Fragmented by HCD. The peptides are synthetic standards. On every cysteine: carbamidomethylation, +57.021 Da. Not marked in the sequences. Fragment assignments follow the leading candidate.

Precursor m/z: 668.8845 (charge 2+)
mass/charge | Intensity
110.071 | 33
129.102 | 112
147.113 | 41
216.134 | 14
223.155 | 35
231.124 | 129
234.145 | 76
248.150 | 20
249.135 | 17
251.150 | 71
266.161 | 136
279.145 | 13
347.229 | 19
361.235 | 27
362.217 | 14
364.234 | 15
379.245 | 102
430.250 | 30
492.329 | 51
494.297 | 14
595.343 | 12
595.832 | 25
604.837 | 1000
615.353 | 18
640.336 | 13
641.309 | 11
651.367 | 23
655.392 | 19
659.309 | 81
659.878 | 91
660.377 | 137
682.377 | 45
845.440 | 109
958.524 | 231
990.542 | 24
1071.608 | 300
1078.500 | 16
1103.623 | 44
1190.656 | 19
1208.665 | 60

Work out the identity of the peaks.
y1: 147.11
y2: 234.15
y3: 347.23
y4: 494.30
y5: 595.34
y6: 682.38
y7: 845.44
y8: 958.52
y9: 1071.61
y10: 1208.67
y10++: 604.84
b2: 266.16
b3: 379.25
b4: 492.33
b5: 655.39
b8: 990.54
b9: 1103.62
b10: 1190.66
b10++: 595.83
y1-H2O: 129.10
y2-H2O: 216.13
b2-H2O: 248.15
b2-NH3: 249.14
b3-H2O: 361.24
b3-NH3: 362.22
prec-H2O++: 659.88
prec-NH3++: 660.38
internal HI-CO: 223.16
internal HI: 251.15
internal HII: 364.23
imm. H: 110.07

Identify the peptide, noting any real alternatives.
* KHIIYSTFLSK, 99%

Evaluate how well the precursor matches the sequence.
The error is -0.5 ppm, given a calculated m/z of 668.8848.

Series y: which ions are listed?
y1, y2, y3, y4, y5, y6, y7, y8, y9 and y10.